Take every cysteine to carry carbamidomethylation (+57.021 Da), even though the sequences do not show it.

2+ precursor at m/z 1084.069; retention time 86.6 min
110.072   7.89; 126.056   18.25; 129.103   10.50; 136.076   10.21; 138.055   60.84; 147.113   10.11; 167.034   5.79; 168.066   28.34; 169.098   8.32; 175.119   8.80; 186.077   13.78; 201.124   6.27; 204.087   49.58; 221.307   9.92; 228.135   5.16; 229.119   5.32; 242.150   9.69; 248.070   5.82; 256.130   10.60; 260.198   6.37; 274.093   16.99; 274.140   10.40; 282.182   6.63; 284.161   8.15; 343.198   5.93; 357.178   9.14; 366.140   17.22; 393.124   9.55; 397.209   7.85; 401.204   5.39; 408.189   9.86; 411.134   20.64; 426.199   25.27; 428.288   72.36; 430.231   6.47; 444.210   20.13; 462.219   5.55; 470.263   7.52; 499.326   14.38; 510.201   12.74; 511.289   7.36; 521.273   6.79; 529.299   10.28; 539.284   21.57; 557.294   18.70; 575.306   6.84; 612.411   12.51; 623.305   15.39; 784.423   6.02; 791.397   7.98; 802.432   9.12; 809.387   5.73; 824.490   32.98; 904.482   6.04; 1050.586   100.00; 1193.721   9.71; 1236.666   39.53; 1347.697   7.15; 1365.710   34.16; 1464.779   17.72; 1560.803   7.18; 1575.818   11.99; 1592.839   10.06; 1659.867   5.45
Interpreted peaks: 129.10 is y1-H2O | 147.11 is y1 | 169.10 is int AP | 201.12 is int VE-CO | 228.14 is int QV | 229.12 is int VE | 242.15 is int IQ | 256.13 is b3-H2O | 260.20 is y2 | 274.14 is b3 | 282.18 is int LAP | 343.20 is int TIQ | 357.18 is int QVE | 397.21 is int PDLA | 428.29 is y4 | 430.23 is int STIQ | 444.21 is b5-H2O | 462.22 is b5 | 470.26 is int IQVE | 499.33 is y5 | 557.29 is b6-H2O | 575.31 is b6 | 612.41 is y6 | 623.31 is int PEPDLA | 784.42 is b8-H2O | 802.43 is b8 | 824.49 is y8 | 1050.59 is y10 | 1236.67 is y11 | 1347.70 is y12-H2O | 1365.71 is y12 | 1464.78 is y13 | 1575.82 is y14-NH3 | 1592.84 is y14
ID: SSVSTIQVEWPEPDLAPAIK 99%
PTMs: none; Source protein: Claudin-23 (CLDN23, Q96B33); Position in protein: 203-222; Taxon: Homo sapiens; Neutral mass: 2166.123 Da; Order not shown by the fragments: S1-V3, S4-T5, P11-E12, P13-D14, P17-A18

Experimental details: Material from Homo sapiens was analysed. Digestion was done with trypsin. The peptide ions were fragmented by HCD.